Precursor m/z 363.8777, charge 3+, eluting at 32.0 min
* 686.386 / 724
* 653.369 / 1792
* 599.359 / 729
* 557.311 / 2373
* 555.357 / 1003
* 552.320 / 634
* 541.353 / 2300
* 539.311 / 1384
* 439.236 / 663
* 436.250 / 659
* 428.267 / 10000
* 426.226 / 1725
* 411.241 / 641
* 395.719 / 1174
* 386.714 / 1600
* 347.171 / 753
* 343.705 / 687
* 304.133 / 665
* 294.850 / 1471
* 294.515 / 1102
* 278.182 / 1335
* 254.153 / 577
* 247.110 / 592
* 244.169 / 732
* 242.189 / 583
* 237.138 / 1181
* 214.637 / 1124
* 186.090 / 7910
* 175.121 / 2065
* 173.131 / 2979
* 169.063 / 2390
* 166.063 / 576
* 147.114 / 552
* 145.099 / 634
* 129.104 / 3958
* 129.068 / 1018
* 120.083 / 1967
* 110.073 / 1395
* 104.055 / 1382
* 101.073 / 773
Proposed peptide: TVVHTITYR [confident]
Mods: none; Elemental formula: C49H80N14O14; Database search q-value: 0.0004; Protein match: Nitrate ABC transporter ATPase (C122C_0766, A0A9Q3SXX8); Residues: 103-111
Peak annotations:
mz,ion
175.121,y1+
439.236,y3+
552.320,y4+
653.369,y5+
395.719,y6++
386.714,y6-H2O++
436.250,y7-H2O++
173.131,a2+
110.073,imm. H

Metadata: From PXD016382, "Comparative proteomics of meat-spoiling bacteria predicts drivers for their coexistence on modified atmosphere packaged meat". The sample: material: bacterial cells; medium: meat simulation medium; time: exponential growth phase. Protease for the digest: trypsin. Instrument: Q Exactive HF-X (fragmentation by HCD).